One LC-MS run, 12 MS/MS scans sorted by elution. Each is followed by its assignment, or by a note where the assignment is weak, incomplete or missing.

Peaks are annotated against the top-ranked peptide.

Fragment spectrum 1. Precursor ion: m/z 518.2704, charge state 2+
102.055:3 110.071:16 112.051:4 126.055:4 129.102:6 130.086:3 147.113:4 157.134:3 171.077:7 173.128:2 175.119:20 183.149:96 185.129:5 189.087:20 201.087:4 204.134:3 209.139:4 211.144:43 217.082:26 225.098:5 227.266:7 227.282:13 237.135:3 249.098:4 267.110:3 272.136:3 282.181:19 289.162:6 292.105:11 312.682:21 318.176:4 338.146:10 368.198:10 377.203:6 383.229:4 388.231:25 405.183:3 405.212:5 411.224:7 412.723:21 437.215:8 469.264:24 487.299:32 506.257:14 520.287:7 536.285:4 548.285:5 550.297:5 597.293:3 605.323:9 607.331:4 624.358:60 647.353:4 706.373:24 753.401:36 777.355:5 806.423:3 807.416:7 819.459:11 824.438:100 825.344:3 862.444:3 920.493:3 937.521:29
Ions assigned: {"immonium E": 102.06, "y1-H2O": 129.10, "y1-NH3": 130.09, "y1": 147.11, "a2": 189.09, "y2": 204.13, "b2": 217.08, "y3": 318.18, "y4": 405.21, "y5": 506.26, "y6": 605.32, "y7": 706.37, "y8": 819.46}
Peptide: SEITVTSNGK, probability 90%
Measured neutral mass: 1034.526 Da

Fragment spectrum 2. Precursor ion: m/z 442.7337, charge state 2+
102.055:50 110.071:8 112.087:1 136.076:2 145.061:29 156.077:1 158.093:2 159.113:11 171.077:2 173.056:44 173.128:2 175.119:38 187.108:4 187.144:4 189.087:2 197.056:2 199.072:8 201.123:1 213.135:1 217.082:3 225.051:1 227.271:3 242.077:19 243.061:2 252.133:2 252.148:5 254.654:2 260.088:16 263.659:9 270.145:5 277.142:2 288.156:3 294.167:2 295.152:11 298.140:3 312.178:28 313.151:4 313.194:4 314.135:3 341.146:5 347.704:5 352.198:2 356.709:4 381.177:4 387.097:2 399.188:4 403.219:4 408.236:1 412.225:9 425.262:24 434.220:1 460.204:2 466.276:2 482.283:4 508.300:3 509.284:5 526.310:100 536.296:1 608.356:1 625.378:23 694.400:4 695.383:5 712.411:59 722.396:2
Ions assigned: {"immonium E": 102.06, "immonium H": 110.07, "immonium R-NH3": 112.09, "a1": 145.06, "y1-NH3": 158.09, "int. SV-CO": 159.11, "b1": 173.06, "int. VT-CO": 173.13, "y1": 175.12, "int. SV": 187.11, "int. VT": 201.12, "b2-H2O": 242.08, "y4-H2O++": 254.65, "b2": 260.09, "y4++": 263.66, "int. SVT-H2O": 270.15, "int. SVT": 288.16, "y2-H2O": 294.17, "y2-NH3": 295.15, "y2": 312.18, "y5++": 313.19, "b3-H2O": 341.15, "y6-H2O++": 347.70, "int. TIH": 352.20, "y6++": 356.71, "y3-NH3": 408.24, "y3": 425.26, "precursor-NH3++": 434.22, "b4": 460.20, "y4-H2O": 508.30, "y4-NH3": 509.28, "y4": 526.31, "y5-NH3": 608.36, "y5": 625.38, "y6-H2O": 694.40, "y6-NH3": 695.38, "y6": 712.41}
Peptide: [Carbamyl]-ESVTIHR, probability 90%
Measured neutral mass: 883.453 Da

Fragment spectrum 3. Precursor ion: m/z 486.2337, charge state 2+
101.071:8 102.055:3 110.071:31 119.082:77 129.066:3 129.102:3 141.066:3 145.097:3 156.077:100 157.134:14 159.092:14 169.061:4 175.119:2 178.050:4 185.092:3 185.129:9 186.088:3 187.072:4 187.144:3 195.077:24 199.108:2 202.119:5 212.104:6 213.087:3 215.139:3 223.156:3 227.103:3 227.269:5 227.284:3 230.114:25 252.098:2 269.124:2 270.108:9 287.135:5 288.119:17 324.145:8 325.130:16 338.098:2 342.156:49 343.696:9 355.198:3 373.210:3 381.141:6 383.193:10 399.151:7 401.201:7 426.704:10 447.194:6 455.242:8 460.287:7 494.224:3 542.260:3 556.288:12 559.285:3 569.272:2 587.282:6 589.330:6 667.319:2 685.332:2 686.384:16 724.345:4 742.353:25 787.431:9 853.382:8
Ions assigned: {"immonium Q": 101.07, "immonium E": 102.06, "immonium H": 110.07, "y1": 156.08, "immonium W": 159.09, "int. GE-H2O": 169.06, "int. QG": 186.09, "int. GE": 187.07, "int. TL-CO": 187.14, "a2": 202.12, "b2-H2O": 212.10, "b2-NH3": 213.09, "int. TL": 215.14, "b2": 230.11, "b3-H2O": 269.12, "b3-NH3": 270.11, "b3": 287.14, "int. GET": 288.12, "y2-H2O": 324.15, "y2": 342.16, "b4-NH3": 399.15, "int. GETL": 401.20, "y7-H2O++": 426.70, "y3": 455.24, "y4": 556.29, "y5-H2O": 667.32, "y5": 685.33, "y6-H2O": 724.35, "y6": 742.35, "y7-NH3": 853.38}
Peptide: TQGETLWH, probability 99%
Measured neutral mass: 970.453 Da

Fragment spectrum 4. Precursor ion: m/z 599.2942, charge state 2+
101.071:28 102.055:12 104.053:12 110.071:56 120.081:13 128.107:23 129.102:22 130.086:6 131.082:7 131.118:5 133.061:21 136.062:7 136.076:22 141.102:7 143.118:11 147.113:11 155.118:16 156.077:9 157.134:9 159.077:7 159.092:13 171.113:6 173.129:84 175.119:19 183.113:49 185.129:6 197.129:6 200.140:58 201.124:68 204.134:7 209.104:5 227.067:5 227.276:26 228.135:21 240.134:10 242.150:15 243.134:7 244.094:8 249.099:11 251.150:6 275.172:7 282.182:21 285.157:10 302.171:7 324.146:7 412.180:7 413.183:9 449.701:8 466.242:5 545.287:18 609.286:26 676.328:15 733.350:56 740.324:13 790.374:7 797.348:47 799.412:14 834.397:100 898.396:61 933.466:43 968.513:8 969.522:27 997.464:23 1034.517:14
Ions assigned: {"immonium M": 104.05, "a2": 173.13, "y1": 175.12, "b2-H2O": 183.11, "b2": 201.12, "b3-H2O": 282.18, "int. TVT": 302.17, "y8++": 449.70, "y5-CH4SO": 545.29, "y5": 609.29, "y6-CH4SO": 676.33, "y7-CH4SO": 733.35, "y6": 740.32, "y7": 797.35, "y8-CH4SO": 834.40, "y8": 898.40, "y9-CH4SO": 933.47, "y9": 997.46, "y10-CH4SO": 1034.52}
Peptide: VTVTGMGM[Oxidation]VMR, probability 50% / VTVTGMGMVM[Oxidation]R, probability 45%
The peaks do not settle the modification site.
Measured neutral mass: 1196.574 Da

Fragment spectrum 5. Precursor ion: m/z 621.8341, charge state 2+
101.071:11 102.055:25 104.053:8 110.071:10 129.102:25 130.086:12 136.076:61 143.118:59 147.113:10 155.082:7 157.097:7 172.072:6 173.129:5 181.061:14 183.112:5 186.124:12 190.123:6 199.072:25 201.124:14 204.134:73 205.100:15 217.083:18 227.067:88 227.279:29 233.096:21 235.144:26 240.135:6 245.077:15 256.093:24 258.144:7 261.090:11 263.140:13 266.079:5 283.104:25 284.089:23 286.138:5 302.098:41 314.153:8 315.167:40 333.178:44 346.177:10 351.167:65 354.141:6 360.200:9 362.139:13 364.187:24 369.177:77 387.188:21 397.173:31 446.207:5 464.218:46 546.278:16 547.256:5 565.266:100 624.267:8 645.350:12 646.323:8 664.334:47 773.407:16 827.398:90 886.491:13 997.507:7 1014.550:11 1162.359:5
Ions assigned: {"immonium Q": 101.07, "immonium E": 102.06, "a2": 201.12, "y3": 360.20, "y4": 546.28, "y5": 645.35, "y6": 773.41, "y7": 886.49, "y8": 1014.55}
Peptide: VEQLQVWGQR, probability 90%
Measured neutral mass: 1241.654 Da

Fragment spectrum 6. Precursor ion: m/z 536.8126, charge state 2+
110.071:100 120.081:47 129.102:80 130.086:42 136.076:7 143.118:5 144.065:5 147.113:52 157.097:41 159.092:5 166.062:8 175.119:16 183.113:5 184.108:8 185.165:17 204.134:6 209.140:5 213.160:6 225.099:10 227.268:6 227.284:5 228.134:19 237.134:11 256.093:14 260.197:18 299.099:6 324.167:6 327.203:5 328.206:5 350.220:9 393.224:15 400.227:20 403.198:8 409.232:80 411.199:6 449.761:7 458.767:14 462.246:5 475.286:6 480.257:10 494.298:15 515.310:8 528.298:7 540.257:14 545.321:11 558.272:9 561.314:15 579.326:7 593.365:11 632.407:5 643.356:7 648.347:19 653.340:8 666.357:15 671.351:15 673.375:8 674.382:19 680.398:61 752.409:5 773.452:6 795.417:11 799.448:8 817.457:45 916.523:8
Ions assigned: {"immonium H": 110.07, "immonium F": 120.08, "a1": 129.10, "y1-NH3": 130.09, "y1": 147.11, "b1": 157.10, "int. VH-CO": 209.14, "int. HS": 225.10, "int. VH": 237.13, "y2": 260.20, "int. VHS": 324.17, "b3": 393.22, "y7-H2O++": 400.23, "y7++": 409.23, "int. HSVS": 411.20, "y8-H2O++": 449.76, "y8++": 458.77, "b4-H2O": 462.25, "b4": 480.26, "y4": 494.30, "precursor-NH3++": 528.30, "b5-H2O": 561.31, "b5": 579.33, "y5": 593.37, "b6-H2O": 648.35, "b6": 666.36, "y6": 680.40, "b7-H2O": 795.42, "y7-H2O": 799.45, "y7": 817.46, "y8": 916.52}
Peptide: [Carbamyl]-LVHSVSFLK, probability 90%
Measured neutral mass: 1071.611 Da

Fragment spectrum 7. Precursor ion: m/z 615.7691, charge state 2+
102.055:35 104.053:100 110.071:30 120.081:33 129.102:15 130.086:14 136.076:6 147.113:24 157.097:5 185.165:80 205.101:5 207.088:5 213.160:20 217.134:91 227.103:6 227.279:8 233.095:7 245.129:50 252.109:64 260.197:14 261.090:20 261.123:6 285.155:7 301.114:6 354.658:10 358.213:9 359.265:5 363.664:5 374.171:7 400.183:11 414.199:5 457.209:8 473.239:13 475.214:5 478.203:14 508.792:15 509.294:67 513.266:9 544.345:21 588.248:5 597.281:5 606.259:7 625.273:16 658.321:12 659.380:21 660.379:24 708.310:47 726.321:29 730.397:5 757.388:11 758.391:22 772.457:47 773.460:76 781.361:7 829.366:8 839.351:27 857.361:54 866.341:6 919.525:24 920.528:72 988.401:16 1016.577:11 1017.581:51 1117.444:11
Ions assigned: {"immonium E": 102.06, "immonium M": 104.05, "immonium H": 110.07, "immonium F": 120.08, "b2": 252.11, "b6-H2O++": 354.66, "b6++": 363.66, "y3": 374.17, "b4": 478.20, "y5-H2O": 588.25, "a5": 597.28, "y5": 606.26, "b5": 625.27, "b6-H2O": 708.31, "b6": 726.32, "a7": 829.37, "b7-H2O": 839.35, "b7": 857.36, "b8": 988.40}
Peptide: HNPEFTMME[Dehydrated]L, probability 80%
Measured neutral mass: 1229.524 Da

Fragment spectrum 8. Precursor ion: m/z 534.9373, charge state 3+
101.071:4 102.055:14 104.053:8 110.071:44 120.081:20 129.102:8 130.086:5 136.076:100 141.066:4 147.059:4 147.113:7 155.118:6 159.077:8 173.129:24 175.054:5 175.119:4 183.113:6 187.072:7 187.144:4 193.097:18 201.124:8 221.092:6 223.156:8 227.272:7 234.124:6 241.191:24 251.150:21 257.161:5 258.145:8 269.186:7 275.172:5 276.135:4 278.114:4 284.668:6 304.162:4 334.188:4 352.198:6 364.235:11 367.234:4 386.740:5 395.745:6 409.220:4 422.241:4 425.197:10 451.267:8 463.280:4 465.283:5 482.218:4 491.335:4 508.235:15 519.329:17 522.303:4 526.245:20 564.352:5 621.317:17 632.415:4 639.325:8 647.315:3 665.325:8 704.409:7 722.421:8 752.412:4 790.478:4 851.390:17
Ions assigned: {"immonium Q": 101.07, "immonium E": 102.06, "immonium M": 104.05, "immonium H": 110.07, "immonium F": 120.08, "y1-H2O": 129.10, "y1-NH3": 130.09, "a1": 147.06, "y1": 147.11, "b1": 175.05, "y2-H2O": 257.16, "y2-NH3": 258.15, "y2": 275.17, "int. IHT-H2O": 334.19, "int. IHT": 352.20, "y3": 422.24, "b3": 425.20, "int. IHTL": 465.28, "b4-H2O": 508.24, "b4": 526.25, "b5-H2O": 621.32, "b5": 639.33, "y5-H2O": 647.32, "y5": 665.33, "b6": 752.41, "y7": 851.39}
Peptide: [Carbamyl]-MIHTLLGEENFQK, probability 90%
Measured neutral mass: 1601.790 Da

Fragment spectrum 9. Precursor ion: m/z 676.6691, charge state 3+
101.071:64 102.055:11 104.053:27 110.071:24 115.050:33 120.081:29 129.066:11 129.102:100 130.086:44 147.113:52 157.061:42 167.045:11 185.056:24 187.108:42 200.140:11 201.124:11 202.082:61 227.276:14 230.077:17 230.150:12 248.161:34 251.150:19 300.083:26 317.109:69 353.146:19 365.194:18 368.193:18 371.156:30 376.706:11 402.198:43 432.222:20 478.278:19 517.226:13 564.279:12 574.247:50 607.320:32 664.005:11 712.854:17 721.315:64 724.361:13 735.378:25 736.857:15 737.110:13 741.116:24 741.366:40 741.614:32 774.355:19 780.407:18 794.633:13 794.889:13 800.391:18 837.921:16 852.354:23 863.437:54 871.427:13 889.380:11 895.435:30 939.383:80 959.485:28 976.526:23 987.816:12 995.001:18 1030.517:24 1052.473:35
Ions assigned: {"immonium Q": 101.07, "immonium E": 102.06, "immonium M": 104.05, "immonium H": 110.07, "immonium F": 120.08, "y1-H2O": 129.10, "y1-NH3": 130.09, "y1": 147.11, "y2-NH3": 187.11, "int. LS": 201.12, "b2": 251.15, "b3": 365.19, "b6++": 368.19, "y4": 402.20, "b7++": 432.22, "b4": 478.28, "y5": 517.23, "y6": 574.25, "b5": 607.32, "y7": 721.32, "b6": 735.38, "y8": 852.35, "b7": 863.44, "y9": 939.38, "b8": 976.53, "y10": 1052.47}
Peptide: LHNIEQQLLSMFGDT[Dehydrated]DGK, probability 45% / LHNIEQQLLSMFGDTD[Dehydrated]GK, probability 40%
The peaks do not settle the modification site.
Measured neutral mass: 2026.985 Da

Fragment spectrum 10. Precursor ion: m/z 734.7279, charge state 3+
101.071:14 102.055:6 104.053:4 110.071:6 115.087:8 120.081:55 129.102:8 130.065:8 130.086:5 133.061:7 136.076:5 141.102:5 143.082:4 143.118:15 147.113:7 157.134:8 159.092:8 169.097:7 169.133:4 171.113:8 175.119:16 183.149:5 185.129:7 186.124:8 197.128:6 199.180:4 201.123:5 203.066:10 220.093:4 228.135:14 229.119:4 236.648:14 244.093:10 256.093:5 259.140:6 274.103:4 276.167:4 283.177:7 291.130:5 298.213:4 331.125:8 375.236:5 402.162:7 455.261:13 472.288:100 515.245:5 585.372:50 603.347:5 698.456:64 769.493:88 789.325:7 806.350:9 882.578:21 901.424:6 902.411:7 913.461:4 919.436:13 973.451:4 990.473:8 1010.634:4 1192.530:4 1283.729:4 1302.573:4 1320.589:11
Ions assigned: {"immonium Q": 101.07, "immonium E": 102.06, "immonium M": 104.05, "immonium F": 120.08, "a2": 143.12, "int. IA-CO": 157.13, "int. PV-CO": 169.13, "b2": 171.11, "y1": 175.12, "int. IA": 185.13, "int. PV": 197.13, "int. VT": 201.12, "int. SD": 203.07, "b3": 228.14, "y4++": 236.65, "int. EN": 244.09, "int. ASD-H2O": 256.09, "y2-NH3": 259.14, "int. ASD": 274.10, "y2": 276.17, "int. LAL": 298.21, "int. SDQ": 331.13, "y3": 375.24, "int. ASDQ": 402.16, "y4-NH3": 455.26, "y4": 472.29, "y5": 585.37, "y6": 698.46, "y7": 769.49, "b8-NH3": 789.33, "b8": 806.35, "y8": 882.58, "b9-H2O": 901.42, "b9-NH3": 902.41, "b9": 919.44, "b10-NH3": 973.45, "b10": 990.47, "y9": 1010.63, "b12": 1192.53, "y12": 1283.73, "b13-H2O": 1302.57, "b13": 1320.59}
Peptide: GLGMGENFIASDQLALLPVTR, probability 99%
Measured neutral mass: 2201.162 Da

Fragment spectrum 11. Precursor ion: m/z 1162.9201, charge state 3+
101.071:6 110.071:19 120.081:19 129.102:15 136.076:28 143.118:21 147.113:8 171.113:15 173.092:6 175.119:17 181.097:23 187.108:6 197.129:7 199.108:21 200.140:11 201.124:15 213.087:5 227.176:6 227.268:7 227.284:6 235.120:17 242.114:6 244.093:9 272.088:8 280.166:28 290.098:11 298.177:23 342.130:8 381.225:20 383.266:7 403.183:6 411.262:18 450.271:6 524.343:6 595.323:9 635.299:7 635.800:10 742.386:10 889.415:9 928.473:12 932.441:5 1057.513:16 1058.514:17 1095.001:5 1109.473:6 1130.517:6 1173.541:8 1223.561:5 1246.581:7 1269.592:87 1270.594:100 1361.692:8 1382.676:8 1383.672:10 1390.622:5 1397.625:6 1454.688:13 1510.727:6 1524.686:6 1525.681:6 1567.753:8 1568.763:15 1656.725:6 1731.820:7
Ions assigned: {"immonium H": 110.07, "immonium F": 120.08, "immonium Y": 136.08, "a2": 143.12, "b2": 171.11, "y1": 175.12, "int. VPT-H2O": 280.17, "int. VPT": 298.18, "int. PDE": 342.13, "int. PTVL": 411.26, "b5-H2O": 450.27, "int. PTVLL": 524.34, "y5": 595.32, "y10++": 635.30, "y10++ isotope": 635.80, "y6": 742.39, "y7": 928.47, "y8": 1057.51, "y8 isotope": 1058.51, "y10": 1269.59, "y10 isotope": 1270.59, "y11": 1382.68, "y11 isotope": 1383.67, "y13": 1510.73, "y14": 1567.75}
Peptide: AVPTVLLSNTPHYDTFYGGAIPDEWFSGYLR, probability 90%
Measured neutral mass: 3485.738 Da

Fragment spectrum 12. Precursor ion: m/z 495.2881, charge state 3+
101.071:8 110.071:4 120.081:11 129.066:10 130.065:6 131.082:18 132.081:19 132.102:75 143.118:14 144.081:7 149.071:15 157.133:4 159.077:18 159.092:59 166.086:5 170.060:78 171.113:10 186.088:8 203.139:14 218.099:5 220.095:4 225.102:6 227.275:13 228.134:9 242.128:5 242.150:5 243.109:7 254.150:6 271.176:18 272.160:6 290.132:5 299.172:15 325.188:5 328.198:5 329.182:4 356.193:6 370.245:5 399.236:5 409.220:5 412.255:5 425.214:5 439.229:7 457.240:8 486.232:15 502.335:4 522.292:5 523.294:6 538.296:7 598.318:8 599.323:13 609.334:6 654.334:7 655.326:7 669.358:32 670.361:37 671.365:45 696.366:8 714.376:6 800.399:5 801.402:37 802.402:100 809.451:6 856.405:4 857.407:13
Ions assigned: {"a2": 131.08, "y1": 132.10, "b2": 159.08, "y2": 203.14, "y3-H2O": 242.15, "b3-H2O": 254.15, "b3": 272.16, "b4": 329.18, "b6-H2O": 439.23, "b6": 457.24, "b8-H2O": 609.33, "b9-H2O": 696.37, "b9": 714.38, "b10-H2O": 809.45}
Peptide: SAIGAGLGSLVGAGIGAL, probability 90%
Measured neutral mass: 1482.842 Da

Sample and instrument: Protein digestion was performed with trypsin. MS/MS fragmentation: HCD.